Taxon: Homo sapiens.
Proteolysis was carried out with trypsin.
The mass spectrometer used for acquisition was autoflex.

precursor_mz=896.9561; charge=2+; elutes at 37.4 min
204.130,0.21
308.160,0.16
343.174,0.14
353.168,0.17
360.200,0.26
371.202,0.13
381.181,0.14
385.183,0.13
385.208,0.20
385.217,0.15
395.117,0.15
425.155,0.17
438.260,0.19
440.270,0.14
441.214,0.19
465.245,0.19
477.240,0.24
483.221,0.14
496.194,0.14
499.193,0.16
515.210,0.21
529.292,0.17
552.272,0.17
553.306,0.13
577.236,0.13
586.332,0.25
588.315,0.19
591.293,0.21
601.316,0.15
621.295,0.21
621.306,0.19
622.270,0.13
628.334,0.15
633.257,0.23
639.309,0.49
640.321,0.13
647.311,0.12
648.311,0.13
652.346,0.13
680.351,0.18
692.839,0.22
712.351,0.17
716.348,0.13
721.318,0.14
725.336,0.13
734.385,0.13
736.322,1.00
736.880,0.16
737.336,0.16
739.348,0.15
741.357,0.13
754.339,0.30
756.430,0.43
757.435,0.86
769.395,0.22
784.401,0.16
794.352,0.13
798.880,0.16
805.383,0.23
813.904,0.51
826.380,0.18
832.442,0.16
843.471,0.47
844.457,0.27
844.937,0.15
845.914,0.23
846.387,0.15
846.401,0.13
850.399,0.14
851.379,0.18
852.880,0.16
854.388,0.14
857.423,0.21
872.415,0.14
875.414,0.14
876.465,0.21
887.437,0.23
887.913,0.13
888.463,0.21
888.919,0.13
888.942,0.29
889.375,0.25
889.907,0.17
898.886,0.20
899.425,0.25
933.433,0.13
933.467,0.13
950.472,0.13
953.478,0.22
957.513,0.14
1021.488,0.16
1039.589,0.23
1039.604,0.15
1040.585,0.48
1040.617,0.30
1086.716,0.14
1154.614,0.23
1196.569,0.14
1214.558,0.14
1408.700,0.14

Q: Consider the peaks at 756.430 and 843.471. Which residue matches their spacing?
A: The peaks are 87.041 apart, matching serine (S) with residue mass 87.032.

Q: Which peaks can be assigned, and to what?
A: 360.200 y3, 756.430 y7, 843.471 y8, 1039.589 y10, 1154.614 y11, 734.385 y14++, 832.442 y16++, 639.309 b6, 754.339 b7, 851.379 b8, 950.472 b9, 343.174 y3-NH3, 308.160 b3-H2O, 621.295 b6-H2O, 736.322 b7-H2O, 933.433 b9-NH3, 888.463 precursor-NH3++, 385.208 SPSL internal

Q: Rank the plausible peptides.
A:
1) EPVANQDPVSPSLVQGR [99%]

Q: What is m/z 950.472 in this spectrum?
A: You are looking at b9 at m/z 950.472, which corresponds to the first 9 residues (EPVANQDPV), charge 1+.

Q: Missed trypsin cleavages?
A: None were missed.